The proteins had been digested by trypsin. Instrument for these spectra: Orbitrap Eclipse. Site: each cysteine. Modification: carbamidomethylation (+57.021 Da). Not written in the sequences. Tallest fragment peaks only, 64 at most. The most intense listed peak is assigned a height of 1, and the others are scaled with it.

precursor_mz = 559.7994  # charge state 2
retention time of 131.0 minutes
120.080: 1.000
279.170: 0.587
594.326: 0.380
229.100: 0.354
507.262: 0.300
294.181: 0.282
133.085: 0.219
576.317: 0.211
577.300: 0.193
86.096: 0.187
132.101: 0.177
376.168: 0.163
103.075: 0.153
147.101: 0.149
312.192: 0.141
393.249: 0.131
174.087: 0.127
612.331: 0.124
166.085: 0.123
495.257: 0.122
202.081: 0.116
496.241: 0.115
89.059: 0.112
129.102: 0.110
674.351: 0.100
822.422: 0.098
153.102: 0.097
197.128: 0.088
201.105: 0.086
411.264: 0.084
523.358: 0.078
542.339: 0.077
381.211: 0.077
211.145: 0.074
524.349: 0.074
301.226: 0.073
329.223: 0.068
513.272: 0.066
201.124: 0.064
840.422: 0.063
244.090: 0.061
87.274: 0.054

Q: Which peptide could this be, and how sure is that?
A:
* NSPLTVPMFL (prob. 99%)

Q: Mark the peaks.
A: 120.080 immonium F, 279.170 y2, 594.326 b6-H2O, 229.100 int PM, 507.262 y4, 294.181 int PLT-H2O, 86.096 immonium L/I, 132.101 y1, 376.168 int PMF, 312.192 int PLT, 174.087 a2, 612.331 b6, 495.257 b5-H2O, 202.081 b2, 496.241 b5-NH3, 822.422 b8-H2O, 197.128 int VP, 201.105 int PM-CO, 211.145 int PL, 201.124 int TV, 840.422 b8